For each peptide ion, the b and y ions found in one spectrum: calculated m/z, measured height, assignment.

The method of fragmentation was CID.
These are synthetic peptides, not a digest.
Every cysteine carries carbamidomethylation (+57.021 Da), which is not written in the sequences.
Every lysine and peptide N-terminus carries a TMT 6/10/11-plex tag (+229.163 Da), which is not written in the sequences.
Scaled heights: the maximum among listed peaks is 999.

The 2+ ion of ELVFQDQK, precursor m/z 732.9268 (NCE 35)
359.213 320 b_1
376.276 100 y_1
472.297 410 b_2
504.334 979 y_2
571.365 490 b_3
619.361 160 y_3
718.434 150 b_4
747.420 130 y_4
846.492 150 b_5
894.488 569 y_5
961.519 999 b_6
993.557 240 y_6
1089.578 70 b_7
1106.641 210 y_7

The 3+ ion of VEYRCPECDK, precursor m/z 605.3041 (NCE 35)
326.170 10 y_3(2+)
329.239 90 b_1
376.276 500 y_1
389.226 280 b_4(2+)
390.692 10 y_4(2+)
439.218 150 y_5(2+)
458.281 490 b_2
469.242 210 b_5(2+)
491.303 150 y_2
517.768 30 b_6(2+)
519.233 60 y_6(2+)
582.289 320 b_7(2+)
597.284 90 y_7(2+)
621.345 70 b_3
651.333 350 y_3
662.305 60 b_8(2+)
678.816 999 y_8(2+)
719.818 889 b_9(2+)
743.337 260 y_9(2+)
777.446 40 b_4
780.376 50 y_4
877.429 260 y_5
1037.459 60 y_6

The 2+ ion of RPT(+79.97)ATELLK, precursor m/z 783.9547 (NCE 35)
376.276 20 y_1
386.271 20 b_1
602.444 10 y_3
731.486 10 y_4
735.375 999 b_4
832.534 10 y_5
903.571 40 y_6
1084.585 10 y_7
1181.638 10 y_8

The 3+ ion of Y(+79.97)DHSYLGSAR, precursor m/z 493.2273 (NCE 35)
175.119 160 y_1
246.156 60 y_2
252.150 10 y_5(2+)
333.188 90 y_3
363.147 949 b_3(2+)
377.198 60 y_7(2+)
390.210 999 y_4
406.663 869 b_4(2+)
445.728 360 y_8(2+)
473.200 320 b_1
503.294 959 y_5
544.736 290 b_6(2+)
573.247 120 b_7(2+)
588.227 300 b_2
616.763 50 b_8(2+)
652.281 130 b_9(2+)
666.357 669 y_6
725.286 170 b_3
753.389 579 y_7
812.318 70 b_4

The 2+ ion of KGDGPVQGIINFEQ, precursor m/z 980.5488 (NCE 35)
537.230 10 y_4
570.843 110 b_7(2+)
587.428 100 b_1
599.353 300 b_8(2+)
644.450 30 b_2
650.314 10 y_5
655.895 500 b_9(2+)
712.437 380 b_10(2+)
759.477 859 b_3
763.398 20 y_6
769.459 549 b_11(2+)
816.498 50 b_4
820.420 60 y_7
842.993 509 b_12(2+)
907.514 999 b_13(2+)
913.551 40 b_5
948.479 260 y_8
1012.619 130 b_6
1047.547 10 y_9
1140.678 160 b_7
1144.600 10 y_10
1197.699 50 b_8
1201.621 200 y_11
1310.783 170 b_9
1316.648 20 y_12
1373.670 20 y_13
1423.867 110 b_10
1537.910 20 b_11